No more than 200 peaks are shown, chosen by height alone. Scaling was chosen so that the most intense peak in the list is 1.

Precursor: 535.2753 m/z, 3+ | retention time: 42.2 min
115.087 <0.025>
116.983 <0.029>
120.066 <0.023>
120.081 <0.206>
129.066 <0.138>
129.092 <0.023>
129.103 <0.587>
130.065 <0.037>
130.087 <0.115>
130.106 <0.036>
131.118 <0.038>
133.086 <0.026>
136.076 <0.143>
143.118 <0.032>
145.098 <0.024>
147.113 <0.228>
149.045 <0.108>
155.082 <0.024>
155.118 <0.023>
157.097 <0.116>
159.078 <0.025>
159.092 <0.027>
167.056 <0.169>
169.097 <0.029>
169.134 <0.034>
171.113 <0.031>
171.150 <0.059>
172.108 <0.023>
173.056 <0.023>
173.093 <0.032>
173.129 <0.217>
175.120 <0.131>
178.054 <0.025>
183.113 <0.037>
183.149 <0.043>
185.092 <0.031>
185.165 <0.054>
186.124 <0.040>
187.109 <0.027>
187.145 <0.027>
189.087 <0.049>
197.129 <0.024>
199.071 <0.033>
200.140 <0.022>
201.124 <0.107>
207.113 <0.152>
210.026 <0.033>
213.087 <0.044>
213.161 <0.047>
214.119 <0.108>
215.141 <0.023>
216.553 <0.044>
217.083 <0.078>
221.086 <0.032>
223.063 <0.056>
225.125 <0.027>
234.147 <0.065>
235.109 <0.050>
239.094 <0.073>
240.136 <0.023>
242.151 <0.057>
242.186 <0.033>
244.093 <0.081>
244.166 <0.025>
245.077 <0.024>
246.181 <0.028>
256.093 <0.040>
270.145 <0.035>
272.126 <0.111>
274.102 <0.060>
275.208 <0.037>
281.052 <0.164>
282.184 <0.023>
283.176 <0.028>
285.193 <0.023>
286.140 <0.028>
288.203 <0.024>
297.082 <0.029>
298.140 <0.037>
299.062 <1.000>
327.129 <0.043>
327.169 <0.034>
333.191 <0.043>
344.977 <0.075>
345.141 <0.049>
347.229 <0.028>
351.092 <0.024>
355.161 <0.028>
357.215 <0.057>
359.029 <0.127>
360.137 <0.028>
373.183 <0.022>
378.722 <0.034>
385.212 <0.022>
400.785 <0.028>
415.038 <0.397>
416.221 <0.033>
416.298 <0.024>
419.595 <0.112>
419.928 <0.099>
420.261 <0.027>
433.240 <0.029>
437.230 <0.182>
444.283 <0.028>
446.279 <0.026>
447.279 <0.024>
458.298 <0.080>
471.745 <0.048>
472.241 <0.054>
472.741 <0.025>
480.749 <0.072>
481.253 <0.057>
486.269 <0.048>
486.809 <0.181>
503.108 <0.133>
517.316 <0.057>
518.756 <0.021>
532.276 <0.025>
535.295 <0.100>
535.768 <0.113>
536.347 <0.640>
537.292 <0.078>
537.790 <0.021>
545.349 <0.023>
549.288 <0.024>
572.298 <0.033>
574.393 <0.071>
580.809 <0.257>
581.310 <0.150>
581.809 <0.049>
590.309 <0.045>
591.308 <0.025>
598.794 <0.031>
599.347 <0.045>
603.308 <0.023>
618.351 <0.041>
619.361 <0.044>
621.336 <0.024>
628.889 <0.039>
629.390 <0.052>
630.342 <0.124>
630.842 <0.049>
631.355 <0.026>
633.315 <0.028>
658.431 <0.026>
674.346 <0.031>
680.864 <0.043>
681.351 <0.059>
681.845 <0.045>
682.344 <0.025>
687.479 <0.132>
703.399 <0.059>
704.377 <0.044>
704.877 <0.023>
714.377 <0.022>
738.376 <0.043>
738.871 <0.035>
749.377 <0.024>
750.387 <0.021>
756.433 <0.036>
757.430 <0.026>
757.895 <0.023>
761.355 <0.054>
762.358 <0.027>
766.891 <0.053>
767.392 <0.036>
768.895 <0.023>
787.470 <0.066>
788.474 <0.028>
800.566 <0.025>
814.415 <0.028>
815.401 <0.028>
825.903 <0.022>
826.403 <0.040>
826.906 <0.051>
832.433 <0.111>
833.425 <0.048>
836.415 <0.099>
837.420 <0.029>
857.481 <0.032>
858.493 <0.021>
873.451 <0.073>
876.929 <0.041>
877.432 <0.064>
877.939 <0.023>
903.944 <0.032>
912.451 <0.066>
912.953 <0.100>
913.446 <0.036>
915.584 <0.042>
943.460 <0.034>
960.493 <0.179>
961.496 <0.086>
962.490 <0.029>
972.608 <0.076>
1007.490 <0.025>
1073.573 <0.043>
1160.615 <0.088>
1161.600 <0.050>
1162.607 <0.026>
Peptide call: AGDTVSIQECRPLSK - 99%
PTMs: none | Formula: C66H114N20O24S | Theoretical neutral mass: 1602.8036 Da | Precursor mass error: +0.3 ppm | Matched intensity: 26% | Cleavages seen: 13 of 14 | Measured neutral mass: 1602.804 Da
Interpreted peaks:
129.066  b2+
129.103  y1-H2O+
130.087  y1-NH3+
130.106  y1-H2O+ M+1
147.113  y1+
234.147  y2+
244.093  b3+
256.093  internal-GDT-H2O
274.102  internal-GDT
327.129  b4-H2O+
345.141  b4+
347.229  y3+
444.283  y4+
471.745  y8-H2O++
472.241  y8-NH3++
472.741  y8-NH3++ M+1
480.749  y8++
481.253  y8++ M+1
537.292  y9++
537.790  y9++ M+1
572.298  y10-NH3++
580.809  y10++
581.310  y10++ M+1
581.809  y10++ M+2
621.336  y11-H2O++
630.342  y11++
630.842  y11++ M+1
680.864  y12++
703.399  y6+
738.376  y13++
738.871  y13++ M+1
757.895  y14-H2O++
766.891  y14++
767.392  y14++ M+1
814.415  y7-H2O+
815.401  y7-NH3+
832.433  y7+
943.460  y8-NH3+
960.493  y8+
961.496  y8+ M+1
1073.573  y9+
1160.615  y10+

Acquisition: For digestion, trypsin was used. Instrument = Q Exactive HF-X; fragmentation = HCD.